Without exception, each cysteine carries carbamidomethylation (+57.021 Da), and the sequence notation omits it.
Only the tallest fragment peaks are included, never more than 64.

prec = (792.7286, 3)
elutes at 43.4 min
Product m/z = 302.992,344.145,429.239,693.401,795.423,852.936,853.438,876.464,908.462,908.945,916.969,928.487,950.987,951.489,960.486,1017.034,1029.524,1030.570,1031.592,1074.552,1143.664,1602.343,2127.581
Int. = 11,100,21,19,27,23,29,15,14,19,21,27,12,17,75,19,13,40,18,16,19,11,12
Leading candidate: LDDISQDGM(ox)ELISHILEIYR, fairly high
PTMs: oxidation on M9; Molecular formula: C103H166N26O36S; Precursor mass error: -1.6 ppm; Bond coverage: 9 of 19
Peak labels: 693.401 is y5, 1030.570 is y8, 1143.664 is y9, 795.423 is y13 2+, 852.936 is y14 2+, 916.969 is y15 2+, 960.486 is y16 2+, 1017.034 is y17 2+, 1074.552 is y18 2+, 344.145 is b3, 908.462 is y15-NH3 2+, 928.487 is y16-CH4SO 2+, 951.489 is y16-H2O 2+, 853.438 is y14 2+ 13C

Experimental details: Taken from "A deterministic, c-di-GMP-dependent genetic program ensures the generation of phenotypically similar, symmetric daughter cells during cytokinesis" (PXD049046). This sample is of Myxococcus xanthus origin. Enzyme used for proteolysis: trypsin. Measured on Orbitrap Exploris 480 (HCD).